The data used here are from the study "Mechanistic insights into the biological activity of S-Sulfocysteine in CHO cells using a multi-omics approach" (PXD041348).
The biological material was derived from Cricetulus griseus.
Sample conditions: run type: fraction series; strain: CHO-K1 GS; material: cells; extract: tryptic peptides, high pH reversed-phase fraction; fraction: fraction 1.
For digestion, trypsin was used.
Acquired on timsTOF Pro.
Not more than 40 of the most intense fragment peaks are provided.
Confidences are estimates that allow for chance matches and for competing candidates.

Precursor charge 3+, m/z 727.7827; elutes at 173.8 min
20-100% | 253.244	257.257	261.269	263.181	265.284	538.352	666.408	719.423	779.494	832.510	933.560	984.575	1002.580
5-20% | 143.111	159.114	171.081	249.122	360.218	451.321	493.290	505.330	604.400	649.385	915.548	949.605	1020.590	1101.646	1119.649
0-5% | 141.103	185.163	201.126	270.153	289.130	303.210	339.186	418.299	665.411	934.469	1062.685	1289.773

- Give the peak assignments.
  y1 at 451.321; y2 at 538.352; y3 at 666.408; y4 at 779.494; y6 at 949.605; y7 at 1062.685; b1 at 418.299; b2 at 505.330; b3 at 604.400; b4 at 719.423; b5 at 832.510; b6 at 933.560; b7 at 1020.590; b8 at 1119.649; b10 at 1289.773; y3-NH3 at 649.385; b6-H2O at 915.548; b7-H2O at 1002.580; b8-H2O at 1101.646

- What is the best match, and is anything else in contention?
  1. (tmtpro)-LSVDLTSVLGLLQSK(tmtpro) [0.99]